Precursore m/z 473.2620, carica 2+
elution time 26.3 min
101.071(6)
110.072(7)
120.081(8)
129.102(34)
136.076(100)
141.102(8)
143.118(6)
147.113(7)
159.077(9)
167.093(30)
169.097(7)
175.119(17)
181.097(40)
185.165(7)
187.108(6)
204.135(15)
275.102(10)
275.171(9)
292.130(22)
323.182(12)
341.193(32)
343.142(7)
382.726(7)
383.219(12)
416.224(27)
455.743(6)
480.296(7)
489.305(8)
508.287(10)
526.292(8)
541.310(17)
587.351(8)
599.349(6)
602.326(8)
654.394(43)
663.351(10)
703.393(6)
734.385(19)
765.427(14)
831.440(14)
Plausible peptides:
1. YQLSIH(+57.02)K (65%)
2. YQLSIHK(+57.02) (10%)
3. something unlisted (25%)
The fragments leave the site open.
Explained peaks (first sequence): 101.071: imm(Q), 110.072: imm(H), 129.102: y1-H2O, 136.076: imm(Y), 147.113: y1, 275.102: b2-NH3, 292.130: b2, 323.182: y2-H2O, 341.193: y2, 382.726: y6-H2O²⁺, 383.219: y6-NH3²⁺, 508.287: int LSIH(+57.02), 541.310: y4, 654.394: y5, 765.427: y6-NH3

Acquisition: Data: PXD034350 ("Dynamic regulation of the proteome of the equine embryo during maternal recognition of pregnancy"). The sample material stems from Equus caballus. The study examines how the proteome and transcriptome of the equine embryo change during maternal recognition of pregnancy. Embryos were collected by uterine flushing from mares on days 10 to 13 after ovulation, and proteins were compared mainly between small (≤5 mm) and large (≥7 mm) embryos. Sample details: material: embryo (conceptus). Digested with trypsin. Mass spectrometer Q Exactive HF, fragmentation HCD.